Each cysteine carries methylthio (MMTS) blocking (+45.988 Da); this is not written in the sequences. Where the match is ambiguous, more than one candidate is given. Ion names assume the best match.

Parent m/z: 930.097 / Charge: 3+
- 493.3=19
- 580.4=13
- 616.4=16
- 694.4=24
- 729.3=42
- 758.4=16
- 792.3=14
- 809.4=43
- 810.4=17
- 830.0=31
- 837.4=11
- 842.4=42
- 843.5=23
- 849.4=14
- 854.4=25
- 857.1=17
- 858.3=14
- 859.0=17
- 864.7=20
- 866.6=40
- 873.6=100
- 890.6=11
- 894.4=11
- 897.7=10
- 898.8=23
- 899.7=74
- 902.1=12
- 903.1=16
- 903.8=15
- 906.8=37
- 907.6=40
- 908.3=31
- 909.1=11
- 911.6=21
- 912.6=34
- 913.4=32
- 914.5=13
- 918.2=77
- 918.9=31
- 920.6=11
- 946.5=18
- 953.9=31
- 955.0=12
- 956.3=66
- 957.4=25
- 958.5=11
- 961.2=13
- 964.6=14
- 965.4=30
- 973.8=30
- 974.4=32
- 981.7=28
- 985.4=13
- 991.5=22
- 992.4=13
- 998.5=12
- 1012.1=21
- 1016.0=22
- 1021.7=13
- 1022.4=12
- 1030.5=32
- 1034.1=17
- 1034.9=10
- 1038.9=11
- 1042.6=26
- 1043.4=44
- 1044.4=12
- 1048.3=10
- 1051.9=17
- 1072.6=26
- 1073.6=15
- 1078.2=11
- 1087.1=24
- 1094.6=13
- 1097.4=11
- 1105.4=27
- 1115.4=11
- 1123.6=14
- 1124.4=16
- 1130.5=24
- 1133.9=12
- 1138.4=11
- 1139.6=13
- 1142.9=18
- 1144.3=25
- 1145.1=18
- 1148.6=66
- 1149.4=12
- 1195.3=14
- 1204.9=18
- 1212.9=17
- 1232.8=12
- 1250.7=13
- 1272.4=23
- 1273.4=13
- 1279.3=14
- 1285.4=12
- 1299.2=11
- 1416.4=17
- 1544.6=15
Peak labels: 493.3 (y_5); 580.4 (y_6); 694.4 (y_7); 809.4 (y_8); 956.3 (y_9); 1043.4 (y_10); 1130.5 (y_11); 1030.5 (y_19^2); 1087.1 (y_20^2); 729.3 (b_6); 842.4 (b_7); 830.0 (b_14^2); 873.6 (b_15^2); 1105.4 (b_19^2); 1148.6 (b_20^2); 1250.7 (b_22^2); 1279.3 (b_23^2); 792.3 (y_8-17); 810.4 (y_8+i); 843.5 (b_7+i); 957.4 (y_9+i); 1044.4 (y_10+i)
First choice: (-17.03)-QLVYELIAEKDMQNSSFDNSFGGGR
Certainty: almost certain, 99%
Formula: C121H182N32O42S; Bonds covered: 12 of 24; Residues the ladder does not order: Q1-E5, A8-N14, F21-G22, G24-R25

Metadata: The sample comes from Bemisia tabaci. Sample details: material: whole adult insects; medium: cotton seedlings. Digestion enzyme: trypsin. Measurements were performed with LTQ Orbitrap Velos as the instrument. Fragment masses are of low resolution, good to about 0.5 m/z.